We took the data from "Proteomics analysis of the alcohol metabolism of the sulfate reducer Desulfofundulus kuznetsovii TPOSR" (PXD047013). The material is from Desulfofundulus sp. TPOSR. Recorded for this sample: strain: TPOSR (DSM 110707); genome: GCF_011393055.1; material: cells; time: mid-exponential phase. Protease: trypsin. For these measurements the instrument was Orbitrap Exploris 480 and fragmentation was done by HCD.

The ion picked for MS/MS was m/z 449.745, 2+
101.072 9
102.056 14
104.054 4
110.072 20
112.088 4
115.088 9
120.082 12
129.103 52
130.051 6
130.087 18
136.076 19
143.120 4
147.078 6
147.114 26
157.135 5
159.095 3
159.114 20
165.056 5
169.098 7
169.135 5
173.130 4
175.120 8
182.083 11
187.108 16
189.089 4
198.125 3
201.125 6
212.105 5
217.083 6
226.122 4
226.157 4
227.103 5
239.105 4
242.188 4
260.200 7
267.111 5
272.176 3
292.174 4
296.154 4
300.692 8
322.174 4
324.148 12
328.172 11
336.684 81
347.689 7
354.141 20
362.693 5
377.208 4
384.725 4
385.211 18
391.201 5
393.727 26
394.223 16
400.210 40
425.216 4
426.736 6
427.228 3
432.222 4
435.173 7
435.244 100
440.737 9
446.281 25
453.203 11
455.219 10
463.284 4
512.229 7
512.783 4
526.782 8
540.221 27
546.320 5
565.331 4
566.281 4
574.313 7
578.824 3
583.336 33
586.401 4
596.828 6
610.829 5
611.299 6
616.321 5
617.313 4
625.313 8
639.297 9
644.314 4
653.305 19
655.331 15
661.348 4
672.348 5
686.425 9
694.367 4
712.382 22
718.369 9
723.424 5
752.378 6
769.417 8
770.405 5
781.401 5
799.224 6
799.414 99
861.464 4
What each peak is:
* 102.056 = Imm-E
* 110.072 = Imm-H
* 129.103 = y_1-H2O
* 130.087 = y_1-NH3
* 147.114 = y_1
* 159.095 = Imm-W
* 159.114 = a_2
* 169.098 = b_2-H2O
* 187.108 = b_2
* 242.188 = y_2-H2O
* 260.200 = y_2
* 292.174 = y_4++
* 347.689 = y_5-H2O++
* 354.141 = internal SEH
* 391.201 = y_6-H2O++
* 400.210 = y_6++
* 425.216 = a_4
* 440.737 = precursor-H2O++
* 446.281 = y_3
* 453.203 = b_4
* 540.221 = internal SEHW
* 565.331 = y_4-H2O
* 583.336 = y_4
* 611.299 = a_5
* 639.297 = b_5
* 694.367 = y_5-H2O
* 712.382 = y_5
* 752.378 = b_6
* 781.401 = y_6-H2O
* 799.414 = y_6
Top hit: VSEHWLK, almost certain, 99%
Modified residues: none | Share of listed intensity explained: 45% | Cleavages seen: 6 of 6 | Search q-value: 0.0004 | Protein: Formate--tetrahydrofolate ligase (fhs, A0A1M6DXT7) | Neutral mass: 897.475 Da | Residues whose order the peaks leave open: none